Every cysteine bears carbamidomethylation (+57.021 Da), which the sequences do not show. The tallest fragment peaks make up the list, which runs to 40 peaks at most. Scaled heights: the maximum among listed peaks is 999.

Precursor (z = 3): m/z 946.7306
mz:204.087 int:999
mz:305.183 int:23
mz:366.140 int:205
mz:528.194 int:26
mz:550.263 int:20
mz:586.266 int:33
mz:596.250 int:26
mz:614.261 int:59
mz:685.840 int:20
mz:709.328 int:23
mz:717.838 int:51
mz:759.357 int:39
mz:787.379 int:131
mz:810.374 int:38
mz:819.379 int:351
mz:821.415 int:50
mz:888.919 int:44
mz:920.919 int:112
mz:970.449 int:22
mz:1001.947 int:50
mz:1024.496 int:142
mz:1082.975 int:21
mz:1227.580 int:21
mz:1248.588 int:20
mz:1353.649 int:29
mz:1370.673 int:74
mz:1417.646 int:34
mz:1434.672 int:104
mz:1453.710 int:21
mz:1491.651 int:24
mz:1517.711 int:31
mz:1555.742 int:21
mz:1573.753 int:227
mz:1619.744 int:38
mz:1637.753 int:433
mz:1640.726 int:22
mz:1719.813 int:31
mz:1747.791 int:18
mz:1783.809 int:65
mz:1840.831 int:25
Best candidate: unassigned
Measured neutral mass: 2837.170 Da

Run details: The sample originates from Arabidopsis thaliana. Digestion: trypsin. How were the spectra acquired? On Q Exactive, using HCD.